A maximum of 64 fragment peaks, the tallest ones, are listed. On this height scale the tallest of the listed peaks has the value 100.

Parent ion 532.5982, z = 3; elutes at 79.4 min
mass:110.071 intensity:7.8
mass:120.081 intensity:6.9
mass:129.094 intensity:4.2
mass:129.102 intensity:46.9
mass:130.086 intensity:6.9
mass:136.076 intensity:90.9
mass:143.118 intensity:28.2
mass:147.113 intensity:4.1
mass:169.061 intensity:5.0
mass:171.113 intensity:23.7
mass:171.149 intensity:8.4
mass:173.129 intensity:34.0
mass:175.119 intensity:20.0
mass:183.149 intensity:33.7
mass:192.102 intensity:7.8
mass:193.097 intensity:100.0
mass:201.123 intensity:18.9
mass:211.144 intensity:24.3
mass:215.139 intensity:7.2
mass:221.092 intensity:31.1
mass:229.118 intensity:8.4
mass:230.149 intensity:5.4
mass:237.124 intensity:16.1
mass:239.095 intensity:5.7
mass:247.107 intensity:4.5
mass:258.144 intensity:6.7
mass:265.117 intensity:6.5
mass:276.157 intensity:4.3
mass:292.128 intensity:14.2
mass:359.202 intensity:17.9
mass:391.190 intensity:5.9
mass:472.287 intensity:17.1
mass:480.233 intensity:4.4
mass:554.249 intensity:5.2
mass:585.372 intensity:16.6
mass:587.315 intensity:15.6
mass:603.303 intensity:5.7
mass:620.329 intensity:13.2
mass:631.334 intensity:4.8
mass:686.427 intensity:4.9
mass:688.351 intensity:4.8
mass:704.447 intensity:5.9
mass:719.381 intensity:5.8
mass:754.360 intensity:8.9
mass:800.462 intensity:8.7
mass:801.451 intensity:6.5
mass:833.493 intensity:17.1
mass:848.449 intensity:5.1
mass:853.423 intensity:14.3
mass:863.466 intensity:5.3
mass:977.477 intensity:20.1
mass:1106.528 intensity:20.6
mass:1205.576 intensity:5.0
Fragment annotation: 147.113 [y1]; 620.329 [y5]; 719.381 [y6]; 848.449 [y7]; 977.477 [y8]; 1106.528 [y9]; 1205.576 [y10]; 603.303 [y10++]; 688.351 [y12++]; 221.092 [b2]; 292.128 [b3]; 391.190 [b4]; 129.102 [y1-H2O]; 130.086 [y1-NH3]; 480.233 [y8-H2O++]; 193.097 [a2]; 143.118 [int(AV-CO)]; 171.113 [int(AV)]; 173.129 [int(VT-CO)]; 201.123 [int(VT)]; 229.118 [int(VE)]; 230.149 [int(EK-CO)]; 258.144 [int(EK)]; 136.076 [immonium Y]
Assignment: GYAVVEEEVTDEKK, firm, 98%
Mods: none
Intensity explained: 62%
Bonds covered: 9 of 13
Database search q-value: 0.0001
Species: Caenorhabditis elegans
Neutral mass: 1594.773 Da
Looks chimeric with: YTNTLLPSR (2+, m/z 532.79): 175.119 [y1]; 265.117 [b2]; 359.202 [y3]; 472.287 [y4]; 585.372 [y5]; 800.462 [y7]

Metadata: The sample analysed here came from Caenorhabditis elegans. Conditions of this sample: material: whole animals, neuronal proteins labelled by TurboID; genotype: pkc-1(nj3) loss of function; pan-neuronal TurboID; time: young adult; extract: streptavidin-enriched proteins, total peptides. The peptides result from digestion with trypsin. Mass spectrometer: Q Exactive HF. Fragmentation method: HCD.